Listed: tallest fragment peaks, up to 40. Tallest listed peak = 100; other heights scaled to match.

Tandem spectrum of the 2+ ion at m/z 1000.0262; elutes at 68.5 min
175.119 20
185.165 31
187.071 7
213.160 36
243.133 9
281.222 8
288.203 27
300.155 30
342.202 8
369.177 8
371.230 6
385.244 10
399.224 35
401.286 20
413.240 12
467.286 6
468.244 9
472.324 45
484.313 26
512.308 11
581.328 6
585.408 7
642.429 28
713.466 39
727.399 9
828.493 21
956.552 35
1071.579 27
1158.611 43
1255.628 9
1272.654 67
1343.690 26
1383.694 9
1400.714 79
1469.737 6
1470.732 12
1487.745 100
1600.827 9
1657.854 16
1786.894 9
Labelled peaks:
y1: 175.119
a2: 185.165
int. EG: 187.071
b2: 213.160
int. LE: 243.133
y2: 288.203
int. LEG: 300.155
b3: 342.202
a4: 371.230
b4: 399.224
y3: 401.286
int. LEGL: 413.240
y4: 472.324
a5: 484.313
b5: 512.308
b6-H2O: 581.328
y5: 585.408
y6: 642.429
y7: 713.466
b8: 727.399
y8: 828.493
y9: 956.552
y10: 1071.579
y11: 1158.611
y12-NH3: 1255.628
y12: 1272.654
y13: 1343.690
y14-NH3: 1383.694
y14: 1400.714
y15-H2O: 1469.737
y15: 1487.745
y16: 1600.827
y17: 1657.854
y18: 1786.894
Ranking:
#1 VLEGLSGANSDQDAGIAIIR (almost certain)
PTMs: none | Calculated mass: 1998.0382 Da | Error: -0.2 ppm | Precursor neutral mass: 1998.038 Da

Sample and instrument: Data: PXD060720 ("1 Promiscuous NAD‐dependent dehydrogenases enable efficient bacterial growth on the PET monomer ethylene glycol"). The sample is from Paracoccus denitrificans SD1. The sample was digested using trypsin. Instrument: Orbitrap Exploris 480, HCD.